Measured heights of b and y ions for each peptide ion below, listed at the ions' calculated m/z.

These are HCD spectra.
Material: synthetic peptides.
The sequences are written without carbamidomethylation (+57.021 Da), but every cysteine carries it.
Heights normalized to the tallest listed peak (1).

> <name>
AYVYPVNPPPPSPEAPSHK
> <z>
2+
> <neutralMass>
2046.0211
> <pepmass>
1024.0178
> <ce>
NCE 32
| m/z | Intensity | Ion |
| :-: | :-: | :-: |
| 235.108 | 0.340 | b2 |
| 334.176 | 0.390 | b3 |
| 468.257 | 0.090 | y4 |
| 497.239 | 0.050 | b4 |
| 523.767 | 0.120 | y10²⁺ |
| 539.294 | 0.070 | y5 |
| 572.293 | 0.190 | y11²⁺ |
| 594.292 | 0.050 | b5 |
| 620.820 | 0.350 | y12²⁺ |
| 677.841 | 0.050 | y13²⁺ |
| 693.361 | 0.030 | b6 |
| 765.389 | 0.100 | y7 |
| 775.902 | 0.100 | y15²⁺ |
| 807.404 | 0.040 | b7 |
| 852.421 | 0.050 | y8 |
| 857.433 | 0.040 | y16²⁺ |
| 949.474 | 0.120 | y9 |
| 1046.526 | 0.450 | y10 |
| 1143.579 | 0.520 | y11 |
| 1240.632 | 1.000 | y12 |
| 1354.675 | 0.090 | y13 |
| 1453.743 | 0.030 | y14 |
| 1550.796 | 0.180 | y15 |
//

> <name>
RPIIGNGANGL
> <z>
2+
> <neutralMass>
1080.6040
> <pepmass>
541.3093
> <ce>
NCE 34
| m/z | Intensity | Ion |
| :-: | :-: | :-: |
| 132.102 | 0.570 | y1 |
| 189.123 | 0.760 | y2 |
| 254.161 | 0.150 | b2 |
| 303.166 | 0.250 | y3 |
| 354.711 | 0.260 | b7²⁺ |
| 367.245 | 0.350 | b3 |
| 475.762 | 0.450 | b10²⁺ |
| 480.329 | 0.650 | b4 |
| 537.351 | 0.240 | b5 |
| 651.394 | 0.300 | b6 |
| 708.415 | 0.980 | b7 |
| 779.452 | 1.000 | b8 |
| 893.495 | 0.690 | b9 |
| 950.517 | 0.410 | b10 |
//

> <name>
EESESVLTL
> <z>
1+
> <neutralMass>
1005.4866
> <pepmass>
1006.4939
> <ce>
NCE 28
| m/z | Intensity | Ion |
| :-: | :-: | :-: |
| 233.150 | 0.345 | y2 |
| 259.092 | 0.655 | b2 |
| 346.124 | 0.618 | b3 |
| 475.167 | 0.473 | b4 |
| 562.199 | 0.545 | b5 |
| 661.268 | 1.000 | b6 |
| 774.352 | 0.436 | b7 |
| 875.399 | 0.345 | b8 |
//